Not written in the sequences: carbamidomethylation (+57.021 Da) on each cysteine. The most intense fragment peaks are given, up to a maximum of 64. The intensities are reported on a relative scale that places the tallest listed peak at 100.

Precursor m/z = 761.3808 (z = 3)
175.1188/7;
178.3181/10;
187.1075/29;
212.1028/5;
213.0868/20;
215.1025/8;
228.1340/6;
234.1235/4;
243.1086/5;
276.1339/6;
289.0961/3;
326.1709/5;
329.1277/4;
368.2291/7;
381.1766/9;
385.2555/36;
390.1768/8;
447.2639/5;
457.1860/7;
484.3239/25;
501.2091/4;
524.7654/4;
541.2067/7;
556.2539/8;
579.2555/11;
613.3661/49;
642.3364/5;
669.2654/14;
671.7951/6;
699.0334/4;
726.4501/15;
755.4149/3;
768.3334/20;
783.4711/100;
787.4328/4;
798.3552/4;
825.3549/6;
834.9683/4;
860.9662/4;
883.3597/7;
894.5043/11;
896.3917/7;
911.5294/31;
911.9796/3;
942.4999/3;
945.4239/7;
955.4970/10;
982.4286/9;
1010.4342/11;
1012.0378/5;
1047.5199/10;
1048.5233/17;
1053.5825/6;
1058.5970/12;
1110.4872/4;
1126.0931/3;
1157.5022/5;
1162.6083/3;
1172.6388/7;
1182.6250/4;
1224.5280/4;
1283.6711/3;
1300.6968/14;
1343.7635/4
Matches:
1) DVPDPACQVGANFQGIEVPLR	very high, 99%
PTMs: only the fixed ones
Formula: C99H156N28O32S
Error: +2.0 ppm
Matched intensity: 72%
Bond coverage: 12 of 20
Measured neutral mass: 2281.121 Da
Residues the ladder does not order: D1-V2, P3-Q8, G10-A11, P19-L20
Explained peaks:
ion	m/z
y1	175.1188
y3	385.2555
y4	484.3239
y5	613.3661
y6	726.4501
y7	783.4711
y8	911.5294
y9	1058.5970
y10	1172.6388
y12	1300.6968
b2	215.1025
b8	883.3597
b9	982.4286
b11	1110.4872
b12	1224.5280
y3-NH3	368.2291
y8-NH3	894.5043
y8-H2O++	447.2639
y12-NH3	1283.6711
y12-NH3++	642.3364
y14-H2O++	755.4149
a2	187.1075
PD internal	213.0868
QV internal	228.1340
GAN internal	243.1086
FQ internal	276.1339
CQ internal	289.0961
EVP internal	326.1709
PAC internal	329.1277
PDPA internal	381.1766
NFQ internal	390.1768
PACQ internal	457.1860
PDPAC internal	541.2067
PACQV internal	556.2539
PDPACQ internal	669.2654

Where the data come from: Digestion enzyme: trypsin. Spectra were acquired by HCD fragmentation.